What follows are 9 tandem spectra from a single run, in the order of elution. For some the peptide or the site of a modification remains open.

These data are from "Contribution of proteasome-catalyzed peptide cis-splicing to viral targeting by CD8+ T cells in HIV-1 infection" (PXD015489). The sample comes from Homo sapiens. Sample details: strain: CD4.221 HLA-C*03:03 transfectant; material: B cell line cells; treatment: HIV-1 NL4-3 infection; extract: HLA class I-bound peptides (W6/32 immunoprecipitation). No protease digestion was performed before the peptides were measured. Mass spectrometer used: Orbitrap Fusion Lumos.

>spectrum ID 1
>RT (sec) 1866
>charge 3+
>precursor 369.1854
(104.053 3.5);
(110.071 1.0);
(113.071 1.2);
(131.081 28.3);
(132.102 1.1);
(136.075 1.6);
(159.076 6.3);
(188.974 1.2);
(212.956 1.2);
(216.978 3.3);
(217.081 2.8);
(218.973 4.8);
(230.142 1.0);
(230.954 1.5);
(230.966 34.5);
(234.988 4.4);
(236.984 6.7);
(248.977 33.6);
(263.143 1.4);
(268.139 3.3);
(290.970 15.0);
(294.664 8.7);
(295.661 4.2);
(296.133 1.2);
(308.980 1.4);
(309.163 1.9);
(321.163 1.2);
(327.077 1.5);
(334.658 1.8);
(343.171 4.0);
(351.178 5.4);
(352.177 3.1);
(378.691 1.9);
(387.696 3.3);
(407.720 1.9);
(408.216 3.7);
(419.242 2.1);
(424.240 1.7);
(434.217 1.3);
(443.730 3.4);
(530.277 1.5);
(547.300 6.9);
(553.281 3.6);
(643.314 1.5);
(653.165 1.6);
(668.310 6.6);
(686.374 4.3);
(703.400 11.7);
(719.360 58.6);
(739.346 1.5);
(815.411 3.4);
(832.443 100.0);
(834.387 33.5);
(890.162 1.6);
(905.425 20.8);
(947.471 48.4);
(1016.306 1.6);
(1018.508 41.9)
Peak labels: y6 832.44, y7 947.47, y8 1018.51, a2 131.08, y5 703.40, y4 547.30, b2 159.08, y5-NH3 686.37, y6-NH3++ 408.22, Imm-M 104.05, y6-NH3 815.41, y3 419.24, y6-H2O++ 407.72, y4-NH3 530.28, y2 263.14, y1 132.10
Proposed peptide: SADERQRML (0.99)

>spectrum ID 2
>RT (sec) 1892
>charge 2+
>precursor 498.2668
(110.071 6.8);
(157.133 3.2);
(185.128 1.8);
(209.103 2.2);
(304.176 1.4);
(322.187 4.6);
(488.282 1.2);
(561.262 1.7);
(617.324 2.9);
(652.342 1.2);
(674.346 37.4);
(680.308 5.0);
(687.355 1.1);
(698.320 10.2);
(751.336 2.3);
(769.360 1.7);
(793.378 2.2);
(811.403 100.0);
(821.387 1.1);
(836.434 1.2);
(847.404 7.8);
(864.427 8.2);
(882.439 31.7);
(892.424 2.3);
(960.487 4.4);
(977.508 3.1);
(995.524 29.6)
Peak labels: y7 811.40, y6 674.35, y8 882.44, parent 995.52, b8 864.43, b8-NH3 847.40, Imm-H 110.07, b3 322.19, a2 157.13, y5 617.32, AH internal 209.10, b2 185.13, b3-H2O 304.18, a8 836.43, y4 488.28
Proposed peptide: LAHGERAEL (0.99)

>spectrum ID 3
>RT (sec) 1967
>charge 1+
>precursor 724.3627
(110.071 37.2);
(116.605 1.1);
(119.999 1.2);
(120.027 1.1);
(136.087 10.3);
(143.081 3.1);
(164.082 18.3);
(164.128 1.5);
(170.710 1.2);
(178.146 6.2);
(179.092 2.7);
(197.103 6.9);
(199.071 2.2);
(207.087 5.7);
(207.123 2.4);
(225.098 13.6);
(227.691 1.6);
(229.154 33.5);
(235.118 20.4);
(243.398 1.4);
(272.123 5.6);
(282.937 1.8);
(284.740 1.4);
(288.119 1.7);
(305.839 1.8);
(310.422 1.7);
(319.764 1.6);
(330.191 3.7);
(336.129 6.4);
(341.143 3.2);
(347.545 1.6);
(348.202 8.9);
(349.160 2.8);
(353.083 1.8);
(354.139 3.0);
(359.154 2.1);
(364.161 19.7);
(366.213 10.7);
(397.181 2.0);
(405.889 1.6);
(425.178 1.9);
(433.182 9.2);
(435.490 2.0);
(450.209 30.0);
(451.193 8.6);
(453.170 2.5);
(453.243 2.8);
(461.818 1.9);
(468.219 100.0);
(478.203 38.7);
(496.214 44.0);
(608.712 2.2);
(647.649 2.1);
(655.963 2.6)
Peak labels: a6 468.22, b6 496.21, b6-H2O 478.20, y2 229.15
Proposed peptide: (-17.03)-QAGAGQPL (0.60); else PSSSHLP (0.15); else another sequence or form (0.25)

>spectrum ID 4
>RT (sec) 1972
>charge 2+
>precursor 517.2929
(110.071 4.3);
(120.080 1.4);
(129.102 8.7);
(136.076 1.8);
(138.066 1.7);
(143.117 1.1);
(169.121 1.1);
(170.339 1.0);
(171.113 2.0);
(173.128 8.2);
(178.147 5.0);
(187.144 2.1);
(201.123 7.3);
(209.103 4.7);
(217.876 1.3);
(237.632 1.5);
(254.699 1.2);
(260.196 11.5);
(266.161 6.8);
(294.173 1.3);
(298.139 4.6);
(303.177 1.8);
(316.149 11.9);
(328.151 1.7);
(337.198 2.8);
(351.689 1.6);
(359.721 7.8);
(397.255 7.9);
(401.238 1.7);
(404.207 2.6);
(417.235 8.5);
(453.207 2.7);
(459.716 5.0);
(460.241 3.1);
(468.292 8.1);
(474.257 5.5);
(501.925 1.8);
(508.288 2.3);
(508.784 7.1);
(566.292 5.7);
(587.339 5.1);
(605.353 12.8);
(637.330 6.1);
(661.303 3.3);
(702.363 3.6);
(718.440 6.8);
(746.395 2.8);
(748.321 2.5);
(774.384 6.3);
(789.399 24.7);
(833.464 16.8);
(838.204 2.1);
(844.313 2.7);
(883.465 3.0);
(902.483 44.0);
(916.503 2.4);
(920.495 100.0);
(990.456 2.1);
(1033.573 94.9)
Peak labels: y8 920.50, parent 1033.57, b8 902.48, y7 833.46, y5 605.35, b3 316.15, y2 260.20, y7++ 417.24, a2 173.13, y4 468.29, y3 397.26, y6++ 359.72, b2 201.12, parent-NH3++ 508.78, y6 718.44, HK internal 266.16, b7 774.38, b6 637.33, b5 566.29, HAHK internal 474.26, HA internal 209.10, b3-H2O 298.14, Imm-H 110.07, AHK internal 337.20, a7 746.40, SDLH internal 453.21, parent-H2O++ 508.29, y5++ 303.18
Proposed peptide: LSDLHAHKL (0.99)

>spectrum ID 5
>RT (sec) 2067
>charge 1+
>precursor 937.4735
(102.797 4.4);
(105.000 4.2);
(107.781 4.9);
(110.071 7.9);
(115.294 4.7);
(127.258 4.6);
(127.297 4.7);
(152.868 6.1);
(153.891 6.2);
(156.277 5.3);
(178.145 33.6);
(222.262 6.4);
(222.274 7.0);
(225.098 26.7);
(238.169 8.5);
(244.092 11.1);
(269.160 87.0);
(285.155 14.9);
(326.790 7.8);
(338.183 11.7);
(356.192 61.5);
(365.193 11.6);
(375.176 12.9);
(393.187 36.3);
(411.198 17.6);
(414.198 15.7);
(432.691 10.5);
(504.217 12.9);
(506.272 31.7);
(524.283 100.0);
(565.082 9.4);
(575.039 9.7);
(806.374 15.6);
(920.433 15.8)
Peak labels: y5 524.28, y2 269.16, y3 356.19, PASH internal 393.19, y5-H2O 506.27, SH internal 225.10, b4 414.20, b8 806.37, b3 285.16, y3-H2O 338.18, NE internal 244.09, Imm-H 110.07
Proposed peptide: VANEPASHL (0.99)

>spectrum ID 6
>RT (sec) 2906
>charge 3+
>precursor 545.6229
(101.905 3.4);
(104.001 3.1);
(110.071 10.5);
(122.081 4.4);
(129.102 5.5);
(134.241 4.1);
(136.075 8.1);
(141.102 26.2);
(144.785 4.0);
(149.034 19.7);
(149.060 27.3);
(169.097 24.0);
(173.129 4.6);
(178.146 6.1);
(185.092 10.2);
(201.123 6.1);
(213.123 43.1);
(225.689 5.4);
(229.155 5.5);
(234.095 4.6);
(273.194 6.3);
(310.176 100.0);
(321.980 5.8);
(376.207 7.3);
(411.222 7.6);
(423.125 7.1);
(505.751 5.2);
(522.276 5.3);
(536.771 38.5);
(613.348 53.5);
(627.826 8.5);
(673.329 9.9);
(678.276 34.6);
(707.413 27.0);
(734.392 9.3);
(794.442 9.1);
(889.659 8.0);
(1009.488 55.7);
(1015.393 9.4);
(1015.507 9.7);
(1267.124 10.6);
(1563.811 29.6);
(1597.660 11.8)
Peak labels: y3 310.18, y2 213.12, y15 1563.81, y7 707.41, a2 141.10, b2 169.10, Imm-H 110.07, PS internal 185.09, y8 794.44, Imm-Y 136.08, y4 411.22, LS internal 201.12, LS-CO internal 173.13
Proposed peptide: APSTYAHLSPAKTPPP (0.90)

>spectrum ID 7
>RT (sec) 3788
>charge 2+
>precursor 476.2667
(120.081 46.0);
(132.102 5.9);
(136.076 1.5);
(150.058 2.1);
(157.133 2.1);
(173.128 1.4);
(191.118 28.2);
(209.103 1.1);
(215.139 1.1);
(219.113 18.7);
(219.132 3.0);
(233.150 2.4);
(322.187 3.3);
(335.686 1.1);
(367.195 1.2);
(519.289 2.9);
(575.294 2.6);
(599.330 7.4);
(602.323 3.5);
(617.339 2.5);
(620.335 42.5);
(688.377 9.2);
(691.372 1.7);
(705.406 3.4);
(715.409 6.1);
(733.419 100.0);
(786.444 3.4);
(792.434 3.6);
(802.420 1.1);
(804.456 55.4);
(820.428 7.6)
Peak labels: y7 733.42, y8 804.46, Imm-F 120.08, y6 620.34, a2 191.12, b2 219.11, b8 820.43, y7-H2O 715.41, y1 132.10, a8 792.43, y6-H2O 602.32, y8-H2O 786.44, y2 219.13, y5 519.29, b8-H2O 802.42, LT internal 215.14
Proposed peptide: FALTRGSSL (0.99)

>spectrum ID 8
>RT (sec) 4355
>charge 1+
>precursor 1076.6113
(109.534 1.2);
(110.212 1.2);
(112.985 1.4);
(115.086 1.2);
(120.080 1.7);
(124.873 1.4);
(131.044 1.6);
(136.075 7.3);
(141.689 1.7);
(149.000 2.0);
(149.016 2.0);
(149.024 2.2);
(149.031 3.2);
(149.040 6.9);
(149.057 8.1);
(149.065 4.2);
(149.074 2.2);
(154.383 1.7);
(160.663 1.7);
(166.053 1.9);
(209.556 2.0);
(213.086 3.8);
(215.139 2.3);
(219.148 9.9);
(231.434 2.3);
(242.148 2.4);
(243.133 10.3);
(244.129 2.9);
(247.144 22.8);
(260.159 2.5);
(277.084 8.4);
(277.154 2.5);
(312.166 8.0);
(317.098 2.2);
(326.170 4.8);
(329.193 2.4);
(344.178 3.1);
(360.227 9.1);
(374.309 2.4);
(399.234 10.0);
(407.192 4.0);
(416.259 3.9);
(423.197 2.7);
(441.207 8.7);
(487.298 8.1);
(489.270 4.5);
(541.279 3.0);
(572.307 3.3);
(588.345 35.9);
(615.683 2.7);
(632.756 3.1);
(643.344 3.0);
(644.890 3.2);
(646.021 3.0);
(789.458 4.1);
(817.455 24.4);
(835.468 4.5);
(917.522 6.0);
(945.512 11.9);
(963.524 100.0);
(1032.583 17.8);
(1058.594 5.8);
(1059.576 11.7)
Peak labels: y5 588.35, b7 817.46, b2 247.14, b8 945.51, parent-NH3 1059.58, a2 219.15, b3 360.23, y4 487.30, a8 917.52, parent-H2O 1058.59, IET-H2O internal 326.17, b4 489.27, a7 789.46, y3 416.26, b5-H2O 572.31, IET internal 344.18, b6-H2O 643.34, y2 260.16, TAR internal 329.19, y2-H2O 242.15, Imm-F 120.08
Proposed peptide: FVIETARQL (0.99)

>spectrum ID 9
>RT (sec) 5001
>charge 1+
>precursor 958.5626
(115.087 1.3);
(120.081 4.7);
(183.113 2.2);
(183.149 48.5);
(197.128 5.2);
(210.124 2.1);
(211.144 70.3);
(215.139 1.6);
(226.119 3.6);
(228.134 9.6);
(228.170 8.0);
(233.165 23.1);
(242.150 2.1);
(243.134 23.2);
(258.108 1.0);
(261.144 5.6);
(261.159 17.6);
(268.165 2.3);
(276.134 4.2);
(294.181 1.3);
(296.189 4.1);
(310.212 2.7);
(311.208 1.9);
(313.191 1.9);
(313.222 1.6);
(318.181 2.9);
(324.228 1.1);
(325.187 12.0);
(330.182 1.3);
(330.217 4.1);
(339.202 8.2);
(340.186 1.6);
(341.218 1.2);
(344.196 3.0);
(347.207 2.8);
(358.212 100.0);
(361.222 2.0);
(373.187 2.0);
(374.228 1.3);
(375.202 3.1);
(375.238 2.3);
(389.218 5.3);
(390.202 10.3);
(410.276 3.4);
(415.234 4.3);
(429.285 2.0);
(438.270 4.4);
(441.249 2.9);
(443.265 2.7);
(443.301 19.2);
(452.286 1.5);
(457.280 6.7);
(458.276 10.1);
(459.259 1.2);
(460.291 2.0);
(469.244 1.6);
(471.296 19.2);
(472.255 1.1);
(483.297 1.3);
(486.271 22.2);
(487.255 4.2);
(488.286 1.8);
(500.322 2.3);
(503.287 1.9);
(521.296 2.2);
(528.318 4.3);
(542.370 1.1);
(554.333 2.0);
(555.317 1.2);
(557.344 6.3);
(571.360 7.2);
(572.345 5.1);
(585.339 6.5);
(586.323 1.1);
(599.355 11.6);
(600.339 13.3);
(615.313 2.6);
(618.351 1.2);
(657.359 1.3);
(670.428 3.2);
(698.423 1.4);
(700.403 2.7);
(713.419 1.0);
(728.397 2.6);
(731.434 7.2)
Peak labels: y2-H2O 243.13, b4 325.19, b3 228.13, y6 731.43, b6 585.34, a6 557.34, y2 261.14, Imm-F 120.08, b5 438.27, a5 410.28, a7 670.43, y4 521.30, y4-H2O 503.29, b7 698.42, y3 374.23, y6-H2O 713.42
Proposed peptide: GAVPIFIEL (0.75); else AGVPLFLLE (0.15)